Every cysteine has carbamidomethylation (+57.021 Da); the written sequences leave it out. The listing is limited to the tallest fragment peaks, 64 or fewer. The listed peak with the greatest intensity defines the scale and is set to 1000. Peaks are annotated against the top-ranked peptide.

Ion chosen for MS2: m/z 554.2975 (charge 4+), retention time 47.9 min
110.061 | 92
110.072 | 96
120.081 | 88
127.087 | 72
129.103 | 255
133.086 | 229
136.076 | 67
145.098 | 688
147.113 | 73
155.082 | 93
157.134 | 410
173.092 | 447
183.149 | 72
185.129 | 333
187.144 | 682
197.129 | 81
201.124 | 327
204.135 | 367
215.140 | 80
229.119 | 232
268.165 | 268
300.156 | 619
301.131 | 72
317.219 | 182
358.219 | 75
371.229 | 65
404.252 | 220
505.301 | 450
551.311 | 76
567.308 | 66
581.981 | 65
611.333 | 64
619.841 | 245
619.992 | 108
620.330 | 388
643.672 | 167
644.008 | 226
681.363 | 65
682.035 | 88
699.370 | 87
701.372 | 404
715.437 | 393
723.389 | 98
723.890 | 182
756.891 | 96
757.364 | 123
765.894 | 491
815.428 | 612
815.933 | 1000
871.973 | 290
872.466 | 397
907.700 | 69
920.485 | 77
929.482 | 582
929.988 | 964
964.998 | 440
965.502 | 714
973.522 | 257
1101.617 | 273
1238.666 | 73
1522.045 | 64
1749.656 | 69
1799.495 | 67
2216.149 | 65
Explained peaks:
imm. H 110.072
y1-H2O 129.103
imm. Y 136.076
a2 145.098
y1 147.113
b2-H2O 155.082
internal LA-CO 157.134
b2 173.092
internal LA 185.129
internal TL-CO 187.144
internal TL-H2O 197.129
internal SL 201.124
y2 204.135
internal TL 215.140
internal DL 229.119
b3-H2O 268.165
internal LAD 300.156
internal YH 301.131
y3 317.219
y7^2 358.219
y4 404.252
y5 505.301
y10^2 551.311
b6-H2O 567.308
y11-NH3^2 611.333
y11^2 619.841
y16^3 619.992
y17^3 643.672
y17^3 13C 644.008
y18^3 681.363
y12^2 701.372
y7 715.437
y13-H2O^2 756.891
y13^2 765.894
y14^2 815.428
y14^2 13C 815.933
y15^2 871.973
y16-H2O^2 920.485
y16^2 929.482
y16^2 13C 929.988
y17^2 964.998
y17^2 13C 965.502
y9 973.522
y10 1101.617
y11 1238.666
Proposed peptide: ATLADLVEYHKEEPITSLGK
Reliability: 0.99
PTMs: none
Chemical formula: C99H160N24O33
Error: +1.3 ppm
Species: Homo sapiens
Precursor neutral mass: 2213.161 Da
Residues whose order the peaks leave open: A1-T2, P14-I15

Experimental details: Biological source: Homo sapiens. Fragmentation was done with HCD.